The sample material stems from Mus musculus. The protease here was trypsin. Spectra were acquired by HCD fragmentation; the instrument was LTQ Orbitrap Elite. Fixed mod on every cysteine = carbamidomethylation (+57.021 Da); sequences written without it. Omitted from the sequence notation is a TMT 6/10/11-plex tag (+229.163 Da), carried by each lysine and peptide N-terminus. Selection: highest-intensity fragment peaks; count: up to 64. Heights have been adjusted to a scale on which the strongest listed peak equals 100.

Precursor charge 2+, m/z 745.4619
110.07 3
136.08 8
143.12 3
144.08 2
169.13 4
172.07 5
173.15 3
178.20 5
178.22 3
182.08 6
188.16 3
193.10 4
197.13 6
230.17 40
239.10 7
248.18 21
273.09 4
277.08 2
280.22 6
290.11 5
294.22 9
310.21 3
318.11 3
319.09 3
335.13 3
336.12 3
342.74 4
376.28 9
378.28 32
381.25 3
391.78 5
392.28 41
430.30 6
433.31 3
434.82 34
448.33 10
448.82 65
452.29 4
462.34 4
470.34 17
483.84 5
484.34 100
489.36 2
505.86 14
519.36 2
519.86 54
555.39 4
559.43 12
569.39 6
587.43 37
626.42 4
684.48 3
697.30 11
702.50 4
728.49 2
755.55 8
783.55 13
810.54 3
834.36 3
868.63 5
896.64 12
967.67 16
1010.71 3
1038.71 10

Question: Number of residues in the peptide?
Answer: Length: 10 residues.

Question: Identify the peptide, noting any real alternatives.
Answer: KPVIAAVNGY (prob. 99%)

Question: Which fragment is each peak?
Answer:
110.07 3 unknown
136.08 8 imm. Y
143.12 3 unknown
144.08 2 internal-NG-CO
169.13 4 internal-PV-CO
172.07 5 internal-NG
173.15 3 unknown
178.20 5 unknown
178.22 3 unknown
182.08 6 y1+
188.16 3 unknown
193.10 4 unknown
197.13 6 internal-PV
230.17 40 intact tag
239.10 7 y2+
248.18 21 unknown
273.09 4 unknown
277.08 2 unknown
280.22 6 unknown
290.11 5 unknown
294.22 9 unknown
310.21 3 internal-PVI
318.11 3 unknown
319.09 3 unknown
335.13 3 y3-H2O+
336.12 3 y3-NH3+
342.74 4 unknown
376.28 9 unknown
378.28 32 unknown
381.25 3 internal-PVIA
391.78 5 unknown
392.28 41 unknown
430.30 6 unknown
433.31 3 unknown
434.82 34 unknown
448.33 10 unknown
448.82 65 unknown
452.29 4 internal-PVIAA
462.34 4 unknown
470.34 17 unknown
483.84 5 unknown
484.34 100 b5++
489.36 2 unknown
505.86 14 unknown
519.36 2 unknown
519.86 54 b6++
555.39 4 unknown
559.43 12 a1+
569.39 6 b7++
587.43 37 b1+
626.42 4 b8++
684.48 3 b2+
697.30 11 unknown
702.50 4 unknown
728.49 2 unknown
755.55 8 a3+
783.55 13 b3+
810.54 3 unknown
834.36 3 unknown
868.63 5 a4+
896.64 12 b4+
967.67 16 b5+
1010.71 3 a6+
1038.71 10 b6+

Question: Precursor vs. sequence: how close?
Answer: Calculation gives m/z 745.4608, hence an error of +1.5 ppm.

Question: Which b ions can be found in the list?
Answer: b1, b2, b3, b4, b5, b6, b7 and b8.

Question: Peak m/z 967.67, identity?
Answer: m/z 967.67 is labelled b5+, which refers to the first 5 residues (KPVIA), charge 1+.